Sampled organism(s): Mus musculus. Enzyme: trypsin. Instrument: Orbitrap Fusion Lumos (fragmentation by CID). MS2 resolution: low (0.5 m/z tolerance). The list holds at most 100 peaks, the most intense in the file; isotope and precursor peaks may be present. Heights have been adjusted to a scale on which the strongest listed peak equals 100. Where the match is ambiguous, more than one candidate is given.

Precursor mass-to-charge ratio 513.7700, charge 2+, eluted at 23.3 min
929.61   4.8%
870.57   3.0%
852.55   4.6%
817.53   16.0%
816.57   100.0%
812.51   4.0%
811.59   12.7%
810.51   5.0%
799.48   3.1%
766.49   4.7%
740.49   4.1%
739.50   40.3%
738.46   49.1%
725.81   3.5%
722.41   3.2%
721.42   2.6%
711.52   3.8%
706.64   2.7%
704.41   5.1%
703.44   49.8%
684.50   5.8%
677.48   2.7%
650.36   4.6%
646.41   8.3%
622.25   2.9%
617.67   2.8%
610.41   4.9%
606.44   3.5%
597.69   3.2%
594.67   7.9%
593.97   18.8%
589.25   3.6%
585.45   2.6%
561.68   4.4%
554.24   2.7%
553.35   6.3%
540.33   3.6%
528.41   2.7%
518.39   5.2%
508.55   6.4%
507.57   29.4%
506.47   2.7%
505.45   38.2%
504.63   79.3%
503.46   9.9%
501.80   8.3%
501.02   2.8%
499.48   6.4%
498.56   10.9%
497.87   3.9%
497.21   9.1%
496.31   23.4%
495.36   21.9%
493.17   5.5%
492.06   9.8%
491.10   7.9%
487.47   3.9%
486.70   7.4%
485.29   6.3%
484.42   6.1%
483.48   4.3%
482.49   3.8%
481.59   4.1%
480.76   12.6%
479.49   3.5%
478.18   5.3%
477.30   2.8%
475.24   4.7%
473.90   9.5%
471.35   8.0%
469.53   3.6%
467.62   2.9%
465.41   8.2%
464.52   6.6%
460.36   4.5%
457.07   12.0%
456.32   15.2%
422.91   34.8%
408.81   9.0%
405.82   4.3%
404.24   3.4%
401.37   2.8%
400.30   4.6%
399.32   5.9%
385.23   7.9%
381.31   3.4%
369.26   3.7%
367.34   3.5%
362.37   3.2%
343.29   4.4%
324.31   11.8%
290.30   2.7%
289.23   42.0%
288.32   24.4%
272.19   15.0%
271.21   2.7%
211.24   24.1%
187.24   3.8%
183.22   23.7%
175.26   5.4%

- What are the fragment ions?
  175.26: y1+ +R
289.23: y2+ +N
404.24: y3+ +D
518.39: y4+ +N
646.41: y5+ +Q
703.44: y6+ +G
816.57: y7+ +L
408.81: y7++
929.61: y8+ +I
465.41: y8++
211.24: b2+ +PI
324.31: b3+ +L
381.31: b4+ +G
738.46: b7+ +QND
852.55: b8+ +N
271.21: y2-H2O+
272.19: y2-NH3+
799.48: y7-NH3+
456.32: y8-H2O++
606.44: b6-NH3+
721.42: b7-NH3+
183.22: a2+
504.63: precursor-H2O++
704.41: y6+ iso1
817.53: y7+ iso1

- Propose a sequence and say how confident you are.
  PILGQNDNR
How sure: confident, 99%

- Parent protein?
  Protein NDRG3 (Ndrg3, Q9QYF9), residues 240 to 248.

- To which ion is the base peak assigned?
  The ion y7+ gives the peak at m/z 816.57; it corresponds to the last 7 residues (LGQNDNR), charge 1+.